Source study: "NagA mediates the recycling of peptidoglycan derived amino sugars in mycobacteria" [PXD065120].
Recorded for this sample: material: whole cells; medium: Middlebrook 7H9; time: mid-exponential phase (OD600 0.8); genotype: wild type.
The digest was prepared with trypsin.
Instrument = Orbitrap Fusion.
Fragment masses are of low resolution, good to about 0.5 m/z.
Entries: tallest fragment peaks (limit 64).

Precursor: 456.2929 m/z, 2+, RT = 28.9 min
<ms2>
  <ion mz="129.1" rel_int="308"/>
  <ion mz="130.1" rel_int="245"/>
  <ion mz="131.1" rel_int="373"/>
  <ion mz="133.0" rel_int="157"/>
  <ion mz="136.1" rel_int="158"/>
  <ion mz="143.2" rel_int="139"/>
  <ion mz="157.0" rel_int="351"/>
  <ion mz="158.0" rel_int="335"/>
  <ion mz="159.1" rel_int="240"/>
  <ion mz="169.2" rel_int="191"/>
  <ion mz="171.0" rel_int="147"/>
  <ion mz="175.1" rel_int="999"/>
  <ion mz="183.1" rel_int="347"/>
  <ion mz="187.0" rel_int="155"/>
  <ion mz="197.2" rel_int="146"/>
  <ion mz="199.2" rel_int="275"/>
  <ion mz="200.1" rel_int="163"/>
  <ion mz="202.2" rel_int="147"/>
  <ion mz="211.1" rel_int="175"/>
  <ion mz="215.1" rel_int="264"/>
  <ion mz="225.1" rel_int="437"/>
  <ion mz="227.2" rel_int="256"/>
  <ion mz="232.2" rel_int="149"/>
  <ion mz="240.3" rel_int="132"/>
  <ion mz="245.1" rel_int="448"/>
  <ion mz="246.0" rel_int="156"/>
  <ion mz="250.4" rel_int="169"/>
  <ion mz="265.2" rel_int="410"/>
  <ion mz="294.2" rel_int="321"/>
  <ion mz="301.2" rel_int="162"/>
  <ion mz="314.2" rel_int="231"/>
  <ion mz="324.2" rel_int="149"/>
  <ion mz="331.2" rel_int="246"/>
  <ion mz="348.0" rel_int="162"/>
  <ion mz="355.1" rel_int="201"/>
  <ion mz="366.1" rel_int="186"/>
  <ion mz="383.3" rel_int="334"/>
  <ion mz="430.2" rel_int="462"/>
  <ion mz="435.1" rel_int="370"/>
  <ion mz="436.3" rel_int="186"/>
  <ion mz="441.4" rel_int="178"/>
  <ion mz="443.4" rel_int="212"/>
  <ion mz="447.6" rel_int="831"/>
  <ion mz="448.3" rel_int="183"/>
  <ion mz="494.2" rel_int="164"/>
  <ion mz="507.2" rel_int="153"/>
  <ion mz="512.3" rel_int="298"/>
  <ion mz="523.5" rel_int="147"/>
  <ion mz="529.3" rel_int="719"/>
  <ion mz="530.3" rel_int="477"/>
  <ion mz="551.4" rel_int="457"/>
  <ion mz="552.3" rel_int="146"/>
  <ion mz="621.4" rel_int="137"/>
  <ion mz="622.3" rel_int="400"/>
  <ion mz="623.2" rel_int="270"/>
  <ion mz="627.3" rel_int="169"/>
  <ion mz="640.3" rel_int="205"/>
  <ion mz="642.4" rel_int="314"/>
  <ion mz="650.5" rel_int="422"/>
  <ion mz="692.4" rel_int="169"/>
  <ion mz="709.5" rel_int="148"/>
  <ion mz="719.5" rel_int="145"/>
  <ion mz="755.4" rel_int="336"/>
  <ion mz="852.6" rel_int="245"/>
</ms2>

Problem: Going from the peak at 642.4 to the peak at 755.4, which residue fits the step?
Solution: A residue mass of 113.1, that of leucine or isoleucine (L/I), matches the observed gap of 113.0.

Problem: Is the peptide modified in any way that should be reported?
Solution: No modification to report.

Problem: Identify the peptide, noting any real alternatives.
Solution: RLLPAVSR, 99%

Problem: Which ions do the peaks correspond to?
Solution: 129.1 [a1]; 157.0 [y1-18]; 175.1 [y1]; 265.2 [y5(2+)]; 383.3 [b3]; 447.6 [precursor-18(2+)]; 512.3 [y5-17]; 529.3 [y5]; 551.4 [b5]; 552.3 [b5 13C]; 642.4 [y6]; 650.5 [b6]; 719.5 [b7-18]; 755.4 [y7]